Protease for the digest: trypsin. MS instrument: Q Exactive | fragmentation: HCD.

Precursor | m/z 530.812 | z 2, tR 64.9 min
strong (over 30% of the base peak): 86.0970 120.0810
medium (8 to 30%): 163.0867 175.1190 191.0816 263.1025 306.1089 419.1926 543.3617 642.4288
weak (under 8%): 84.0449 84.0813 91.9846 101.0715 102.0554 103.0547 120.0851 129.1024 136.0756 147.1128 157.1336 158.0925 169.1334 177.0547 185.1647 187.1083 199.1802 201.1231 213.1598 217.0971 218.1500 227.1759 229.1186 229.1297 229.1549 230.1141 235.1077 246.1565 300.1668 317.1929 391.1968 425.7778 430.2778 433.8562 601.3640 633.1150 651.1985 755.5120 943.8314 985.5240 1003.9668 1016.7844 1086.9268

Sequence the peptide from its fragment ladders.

The neutral mass calculated from the precursor m/z 530.812 and charge 2+ is 1059.609 Da.

For the y series, read from the C-terminus and start from water plus a proton (19.018):
y1 175.1190: +156.1012 = R
y2 246.1565: +71.0375 = A
y3 317.1929: +71.0364 = A
y4 430.2778: +113.0849 = L/I
y5 543.3617: +113.0839 = L/I
y6 642.4288: +99.0671 = V
y7 755.5120: +113.0832 = L/I
Subtracting the last y ion from MH+: 305.10 = a stretch of undetermined residues

b ladder, read from the N-terminal end, beginning with a proton (1.007):
b1 191.0816: +190.0743 = F with the terminal +43.01
b2 306.1089: +115.0273 = D
b3 419.1926: +113.0837 = L/I

Peptide: [Carbamyl]-FDLVLIAAR | calculated mass: 1059.608 Da. The ladders do not distinguish L from I.

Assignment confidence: 90%
Interpreted peaks: 86.0970 imm. L/I, 120.0810 imm. F, 158.0925 y1-NH3, 163.0867 a1, 175.1190 y1, 185.1647 int(LV-CO), 191.0816 b1, 199.1802 int(LI-CO), 201.1231 int(DL-CO), 213.1598 int(LV), 227.1759 int(LI), 229.1186 int(DL), 229.1297 y2-NH3, 246.1565 y2, 300.1668 y3-NH3, 306.1089 b2, 317.1929 y3, 391.1968 a3, 419.1926 b3, 430.2778 y4, 543.3617 y5, 642.4288 y6, 755.5120 y7